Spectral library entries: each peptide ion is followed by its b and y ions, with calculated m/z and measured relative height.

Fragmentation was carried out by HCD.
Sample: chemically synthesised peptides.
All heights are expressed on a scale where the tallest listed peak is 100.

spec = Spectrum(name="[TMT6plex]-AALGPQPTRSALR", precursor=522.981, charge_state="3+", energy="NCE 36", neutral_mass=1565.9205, MZ=[175.1190, 288.2030, 301.2073, 301.6903, 359.2401, 372.2444, 400.7405, 446.2722, 485.3285, 513.2961, 541.8069, 542.3500, 561.3351, 598.3489, 604.8511, 633.8675, 639.4027, 640.3696, 696.9117, 767.4613, 800.4737, 965.5618, 1082.6066, 1208.6949], relInt=[54.0, 2.0, 12.0, 1.0, 3.0, 24.0, 7.0, 8.0, 28.0, 6.0, 9.0, 100.0, 4.0, 9.0, 5.0, 17.0, 1.0, 23.0, 29.0, 15.0, 4.0, 1.0, 1.0, 1.0], assignment=["y1", "y2", "b1", "y5++", "y3", "b2", "y7++", "y4", "b3", "y9++", "y10++", "b4", "b9++", "y11++", "b10++", "y12++", "b5", "b11++", "b12++", "b6", "y7", "b8", "y10", "b10"])

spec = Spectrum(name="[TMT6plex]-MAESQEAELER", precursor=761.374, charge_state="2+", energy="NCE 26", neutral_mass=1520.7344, MZ=[175.1190, 304.1616, 361.2107, 417.2456, 432.2478, 546.2882, 561.2904, 617.3253, 648.3224, 746.3679, 776.3810, 874.4265, 905.4236, 961.4585, 976.4607, 1090.5011, 1105.5033, 1161.5382, 1218.5874, 1347.6300], relInt=[100.0, 6.0, 65.0, 58.0, 30.0, 4.0, 60.0, 57.0, 13.0, 13.0, 20.0, 8.0, 55.0, 42.0, 22.0, 20.0, 68.0, 49.0, 17.0, 46.0], assignment=["y1", "y2", "b1", "y3", "b2", "y4", "b3", "y5", "b4", "y6", "b5", "y7", "b6", "y8", "b7", "y9", "b8", "y10", "b9", "b10"])

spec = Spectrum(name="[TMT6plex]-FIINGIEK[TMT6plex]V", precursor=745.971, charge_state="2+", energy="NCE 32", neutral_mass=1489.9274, MZ=[377.2386, 475.3441, 490.3227, 603.4067, 604.3867, 687.4315, 717.4497, 774.4922, 888.5352, 1001.6193, 1016.5978, 1114.7034], relInt=[100.0, 60.0, 100.0, 60.0, 40.0, 60.0, 60.0, 60.0, 60.0, 80.0, 20.0, 40.0], assignment=["b1", "y2", "b2", "b3", "y3", "b8++", "b4", "y5", "y6", "y7", "b7", "y8"])

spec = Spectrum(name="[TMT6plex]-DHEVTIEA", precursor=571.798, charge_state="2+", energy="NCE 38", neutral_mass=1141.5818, MZ=[219.0975, 345.1971, 355.6872, 406.2110, 482.2561, 611.2986, 710.3671, 811.4147], relInt=[4.9, 36.1, 50.8, 24.6, 91.8, 100.0, 31.1, 19.7], assignment=["y2", "b1", "b4++", "b5++", "b2", "b3", "b4", "b5"])

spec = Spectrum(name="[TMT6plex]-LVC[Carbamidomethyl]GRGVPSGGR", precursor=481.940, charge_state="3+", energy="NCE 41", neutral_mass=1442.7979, MZ=[175.1190, 232.1404, 237.1270, 289.1619, 343.2543, 376.1939, 393.2225, 408.2416, 421.7332, 436.7523, 442.3227, 473.2467, 486.2865, 501.7485, 534.8129, 551.2827, 572.3151, 578.3289, 602.3533, 606.8397, 629.3365, 635.3504, 659.3748, 785.4377, 971.5658], relInt=[92.0, 3.0, 18.0, 10.0, 41.0, 24.0, 3.0, 12.0, 6.0, 15.0, 35.0, 100.0, 20.0, 6.0, 7.0, 19.0, 9.0, 10.0, 17.0, 7.0, 40.0, 20.0, 14.0, 4.0, 3.0], assignment=["y1", "y2", "y5++", "y3", "b1", "y4", "y8++", "b5++", "y9++", "b6++", "b2", "y5", "b7++", "y10++", "b8++", "y11++", "y6", "b9++", "b3", "b10++", "y7", "b11++", "b4", "y8", "b7"])

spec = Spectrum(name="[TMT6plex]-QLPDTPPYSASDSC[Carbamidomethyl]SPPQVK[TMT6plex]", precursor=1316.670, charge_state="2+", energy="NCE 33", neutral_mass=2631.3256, MZ=[358.2288, 376.2757, 471.3128, 475.3441, 603.4027, 683.3926, 700.4555, 784.4402, 797.5082, 881.4930, 884.5403, 924.9536, 975.4774, 1044.5709, 1081.5173, 1131.6029, 1138.0593, 1141.6091, 1228.6411, 1246.6299, 1299.6782, 1333.6620, 1404.6991, 1491.7311, 1501.7372, 1848.8999, 1949.9476], relInt=[58.0, 44.0, 89.0, 13.0, 4.0, 100.0, 15.0, 54.0, 86.0, 4.0, 15.0, 30.0, 4.0, 5.0, 12.0, 28.0, 4.0, 6.0, 3.0, 3.0, 6.0, 7.0, 5.0, 5.0, 9.0, 8.0, 3.0], assignment=["b1", "y1", "b2", "y2", "y3", "b4", "y4", "b5", "y5", "b6", "y6", "y15++", "y16++", "y7", "y18++", "y8", "y19++", "b8", "b9", "y9", "b10", "y10", "y11", "y12", "b12", "y15", "y16"])

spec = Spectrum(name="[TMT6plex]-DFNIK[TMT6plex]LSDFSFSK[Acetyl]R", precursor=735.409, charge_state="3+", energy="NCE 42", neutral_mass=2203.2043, MZ=[175.1190, 345.1971, 432.2565, 492.2656, 538.8289, 579.3250, 595.3709, 606.3085, 638.8869, 666.3569, 696.4004, 719.3926, 743.4168, 769.9346, 799.9588, 813.4254, 856.9803, 928.4523, 930.5009, 1015.4843, 1128.5684, 1485.8263], relInt=[88.0, 82.0, 15.0, 27.0, 54.0, 15.0, 12.0, 71.0, 8.0, 17.0, 76.0, 27.0, 7.0, 12.0, 13.0, 100.0, 3.0, 9.0, 13.0, 25.0, 20.0, 3.0], assignment=["y1", "b1", "y3", "b2", "b5++", "y4", "b6++", "b3", "b7++", "y5", "b8++", "b4", "y10++", "b9++", "y11++", "y6", "y12++", "y7", "b12++", "y8", "y9", "y10"])

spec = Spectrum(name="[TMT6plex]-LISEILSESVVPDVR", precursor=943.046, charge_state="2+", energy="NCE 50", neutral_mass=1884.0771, MZ=[175.1190, 274.1874, 343.2543, 389.2143, 456.3383, 486.2671, 494.2589, 543.3704, 672.4130, 785.4970, 898.5811, 985.6131], relInt=[73.0, 100.0, 63.0, 1.0, 25.0, 3.0, 1.0, 22.0, 45.0, 15.0, 5.0, 2.0], assignment=["y1", "y2", "b1", "y3", "b2", "y4", "y9++", "b3", "b4", "b5", "b6", "b7"])

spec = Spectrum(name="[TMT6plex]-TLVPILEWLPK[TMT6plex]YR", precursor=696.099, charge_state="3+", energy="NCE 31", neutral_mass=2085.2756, MZ=[543.3704, 546.3318, 695.4402, 772.4636, 792.4929, 995.6339], relInt=[100.0, 100.0, 100.0, 100.0, 100.0, 50.0], assignment=["b3", "y6++", "y3", "y10++", "y4", "b7"])

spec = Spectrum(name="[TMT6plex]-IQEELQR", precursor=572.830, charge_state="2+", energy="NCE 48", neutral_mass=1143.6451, MZ=[175.1190, 303.1775, 343.2543, 416.2616, 471.3128, 545.3042, 600.3555, 674.3468, 729.3980, 802.4053, 842.4821], relInt=[100.0, 11.0, 52.0, 23.0, 47.0, 15.0, 59.0, 4.0, 42.0, 7.0, 4.0], assignment=["y1", "y2", "b1", "y3", "b2", "y4", "b3", "y5", "b4", "y6", "b5"])

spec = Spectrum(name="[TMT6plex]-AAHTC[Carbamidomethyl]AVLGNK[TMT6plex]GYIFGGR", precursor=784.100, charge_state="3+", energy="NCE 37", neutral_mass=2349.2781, MZ=[175.1190, 255.1553, 289.1619, 301.2073, 305.6791, 372.2444, 385.6945, 421.2130, 436.2303, 470.7473, 509.3033, 549.3143, 610.3510, 620.8536, 649.3644, 705.9064, 712.3777, 755.4406, 769.3992, 790.9592, 791.4504, 819.9611, 841.4188, 870.9745, 901.4928, 921.4983, 940.4872, 958.0349, 990.0278, 1025.5464, 1053.5713, 1088.5905, 1110.5928, 1126.6571, 1224.6356, 1240.7000, 1297.7214, 1410.8055, 1509.8739, 1580.9110], relInt=[90.9, 9.1, 18.2, 100.0, 18.2, 100.0, 54.5, 90.9, 36.4, 36.4, 72.7, 27.3, 27.3, 9.1, 36.4, 27.3, 18.2, 27.3, 63.6, 18.2, 27.3, 18.2, 36.4, 36.4, 36.4, 54.5, 36.4, 9.1, 45.5, 36.4, 27.3, 54.5, 9.1, 18.2, 18.2, 18.2, 63.6, 72.7, 9.1, 9.1], assignment=["y1", "b3++", "y3", "b1", "b4++", "b2", "b5++", "b6++", "y4", "b7++", "b3", "y5", "b4", "y9++", "y10++", "y11++", "y6", "y12++", "y7", "y13++", "b11++", "b12++", "b6", "y14++", "b13++", "y15++", "b7", "b14++", "y16++", "y17++", "b8", "b17++", "b9", "y8", "b10", "y9", "y10", "y11", "y12", "y13"])

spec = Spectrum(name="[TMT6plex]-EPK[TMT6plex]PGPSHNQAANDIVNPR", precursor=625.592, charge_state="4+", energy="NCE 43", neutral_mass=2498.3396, MZ=[175.1190, 272.1717, 359.2128, 386.2146, 407.2654, 430.2520, 456.2656, 468.2663, 484.3025, 485.2831, 510.9525, 532.8289, 534.6315, 576.3448, 598.3671, 644.8743, 701.8958, 713.3940, 714.3853, 813.5234, 827.4370, 898.4741, 969.5112, 1097.5698, 1211.6127], relInt=[9.0, 24.0, 28.0, 8.0, 53.0, 11.0, 3.0, 30.0, 51.0, 23.0, 18.0, 4.0, 6.0, 100.0, 42.0, 17.0, 9.0, 17.0, 4.0, 7.0, 20.0, 29.0, 20.0, 4.0, 6.0], assignment=["y1", "y2", "b1", "y3", "b3++", "b8+++", "b2", "b9+++", "b5++", "y4", "b10+++", "b6++", "b11+++", "b7++", "y5", "b8++", "b9++", "y6", "y18+++", "b3", "y7", "y8", "y9", "y10", "y11"])